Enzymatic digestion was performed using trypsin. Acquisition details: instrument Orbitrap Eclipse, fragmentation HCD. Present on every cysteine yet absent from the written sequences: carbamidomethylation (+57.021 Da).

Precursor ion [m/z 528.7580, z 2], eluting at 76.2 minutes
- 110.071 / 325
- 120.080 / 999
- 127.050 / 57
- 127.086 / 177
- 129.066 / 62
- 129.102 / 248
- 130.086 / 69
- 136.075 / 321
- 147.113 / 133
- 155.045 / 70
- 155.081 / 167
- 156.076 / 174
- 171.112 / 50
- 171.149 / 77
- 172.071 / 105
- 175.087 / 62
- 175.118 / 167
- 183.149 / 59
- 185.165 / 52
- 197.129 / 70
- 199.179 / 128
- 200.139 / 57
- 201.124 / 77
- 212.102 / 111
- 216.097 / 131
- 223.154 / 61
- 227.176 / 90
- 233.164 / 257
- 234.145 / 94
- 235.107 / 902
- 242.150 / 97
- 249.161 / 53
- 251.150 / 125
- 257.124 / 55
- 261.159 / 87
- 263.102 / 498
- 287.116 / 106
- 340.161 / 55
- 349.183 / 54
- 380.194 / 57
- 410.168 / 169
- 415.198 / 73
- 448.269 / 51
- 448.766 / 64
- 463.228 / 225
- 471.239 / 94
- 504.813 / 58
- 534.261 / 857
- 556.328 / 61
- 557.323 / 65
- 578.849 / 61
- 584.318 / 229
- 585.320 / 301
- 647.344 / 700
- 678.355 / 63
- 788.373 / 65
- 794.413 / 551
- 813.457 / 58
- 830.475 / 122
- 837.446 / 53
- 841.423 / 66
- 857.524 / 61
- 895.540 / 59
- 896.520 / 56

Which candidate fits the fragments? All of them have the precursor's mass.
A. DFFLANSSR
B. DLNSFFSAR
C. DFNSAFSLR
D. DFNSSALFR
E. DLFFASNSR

Option A. Count of matched b and y ions: 9 for A, 2 for B, 4 for C, 4 for D and 4 for E.

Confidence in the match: 0.99
Fragment ions: imm F = 120.080, y1 = 175.118, internal FL-CO = 233.164, a2 = 235.107, internal FL = 261.159, b2 = 263.102, y3 = 349.183, b3 = 410.168, y4 = 463.228, y8²⁺ = 471.239, y5 = 534.261, y6 = 647.344, y7 = 794.413